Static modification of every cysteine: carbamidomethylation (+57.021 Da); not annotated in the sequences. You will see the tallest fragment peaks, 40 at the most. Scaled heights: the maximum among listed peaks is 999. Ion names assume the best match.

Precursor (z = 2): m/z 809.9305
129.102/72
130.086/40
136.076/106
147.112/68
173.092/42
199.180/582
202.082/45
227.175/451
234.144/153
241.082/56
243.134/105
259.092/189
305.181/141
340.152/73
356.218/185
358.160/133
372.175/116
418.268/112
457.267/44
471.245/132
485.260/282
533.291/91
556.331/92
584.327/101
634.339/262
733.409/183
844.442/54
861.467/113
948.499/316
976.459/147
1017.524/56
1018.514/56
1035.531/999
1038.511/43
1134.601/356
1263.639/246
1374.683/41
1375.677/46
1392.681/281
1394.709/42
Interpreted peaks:
147.112: y1
234.144: y2
305.181: y3
418.268: y4
533.291: y5
634.339: y6
733.409: y7
861.467: y8
948.499: y9
1035.531: y10
1134.601: y11
1263.639: y12
1392.681: y13
227.175: b2
356.218: b3
485.260: b4
584.327: b5
129.102: y1-18
130.086: y1-17
844.442: y8-17
1017.524: y10-18
1374.683: y13-18
199.180: a2
457.267: a4
556.331: a5
241.082: internal-EE-18
243.134: internal-LE
259.092: internal-EE
340.152: internal-EEV-18
358.160: internal-EEV
372.175: internal-LEE
471.245: internal-LEEV
1375.677: y13-18 M+1
Top hit: LLEEVSSQVTDLASK [99%]
PTMs: none
Theoretical neutral mass: 1617.8461 Da
Matched intensity: 93%
Neutral mass: 1617.846 Da

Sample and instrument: Protein digestion was performed with trypsin. Spectra from Q Exactive Plus.